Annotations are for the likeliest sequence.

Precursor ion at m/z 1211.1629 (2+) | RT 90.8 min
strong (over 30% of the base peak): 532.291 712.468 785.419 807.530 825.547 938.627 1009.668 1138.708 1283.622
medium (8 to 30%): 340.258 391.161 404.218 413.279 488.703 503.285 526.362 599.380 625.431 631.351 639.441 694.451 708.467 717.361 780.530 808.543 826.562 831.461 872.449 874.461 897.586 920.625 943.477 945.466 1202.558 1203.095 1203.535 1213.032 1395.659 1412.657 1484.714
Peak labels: 404.218 y4, 503.285 y5, 785.419 y8, 872.449 y9, 943.477 y10, 1283.622 y13, 1412.657 y14, 340.258 b3, 526.362 b5, 625.431 b6, 712.468 b7, 825.547 b8, 938.627 b9, 1009.668 b10, 1138.708 b11, 1395.659 y14-NH3, 694.451 b7-H2O, 807.530 b8-H2O, 920.625 b9-H2O, 413.279 int LLSV
Proposed peptides:
#1 ILLSVVSLLAEPNEASPANVDAAK - 99%
PTMs: none
Elemental formula: C107H181N27O36
Precursor mass error: -2.1 ppm
Explained intensity: 69%
Bonds covered: 13 of 23
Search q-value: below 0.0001
Order taken from the database: S4-V5, P12-E14, P17-N19, D21-K24
Probably co-isolated: FDGALNVDLNEFQTNLVPYPR, charge 2, m/z 1211.61; its peaks: 391.161 b4, 532.291 y4, 717.361 b7, 945.466 b9

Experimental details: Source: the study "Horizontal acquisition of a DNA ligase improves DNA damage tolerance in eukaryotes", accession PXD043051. Sampled organism(s): Adineta vaga. Recorded for this sample: material: whole animal soluble protein extract. Peptides were produced with trypsin as the protease. Run on timsTOF Pro.